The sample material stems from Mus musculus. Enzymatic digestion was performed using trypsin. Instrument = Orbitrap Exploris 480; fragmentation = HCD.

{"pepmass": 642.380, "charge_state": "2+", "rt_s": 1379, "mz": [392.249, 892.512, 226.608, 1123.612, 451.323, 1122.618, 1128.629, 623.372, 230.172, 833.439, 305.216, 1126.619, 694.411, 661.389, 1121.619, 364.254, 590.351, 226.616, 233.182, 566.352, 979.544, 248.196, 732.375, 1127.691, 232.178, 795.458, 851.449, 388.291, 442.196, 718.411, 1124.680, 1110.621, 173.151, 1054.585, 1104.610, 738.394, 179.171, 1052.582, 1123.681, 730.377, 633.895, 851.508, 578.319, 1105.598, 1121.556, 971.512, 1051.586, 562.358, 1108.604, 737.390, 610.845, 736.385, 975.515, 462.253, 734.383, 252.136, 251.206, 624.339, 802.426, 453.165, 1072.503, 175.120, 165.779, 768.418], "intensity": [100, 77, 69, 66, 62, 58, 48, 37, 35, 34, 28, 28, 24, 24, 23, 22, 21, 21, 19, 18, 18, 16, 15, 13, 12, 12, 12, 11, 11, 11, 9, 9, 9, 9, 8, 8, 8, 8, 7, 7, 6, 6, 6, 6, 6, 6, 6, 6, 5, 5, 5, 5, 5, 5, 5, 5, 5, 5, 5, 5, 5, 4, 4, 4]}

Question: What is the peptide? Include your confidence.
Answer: (+304.21)-SPTAGDK(+304.21) (0.99)

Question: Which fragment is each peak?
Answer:
m/z 451.323: y1 +K(+304.21)
m/z 566.352: y2 +D
m/z 623.372: y3 +G
m/z 694.411: y4 +A
m/z 795.458: y5 +T
m/z 892.512: y6 +P
m/z 392.249: b1 +(+304.21)-S
m/z 590.351: b3 +PT
m/z 661.389: b4 +A
m/z 718.411: b5 +G
m/z 833.439: b6 +D
m/z 364.254: a1
m/z 562.358: a3
m/z 442.196: int. PTAGD
m/z 305.216: tag ion

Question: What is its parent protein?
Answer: Sodium/potassium/calcium exchanger 2 (Slc24a2, Q8BUN9), residues 312 to 318.

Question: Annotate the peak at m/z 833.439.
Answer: The annotation at m/z 833.439 is b6, which stands for the first 6 residues (SPTAGD), charge 1+.

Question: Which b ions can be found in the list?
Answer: b1, b3, b4, b5 and b6.

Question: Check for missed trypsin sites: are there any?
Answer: No, none.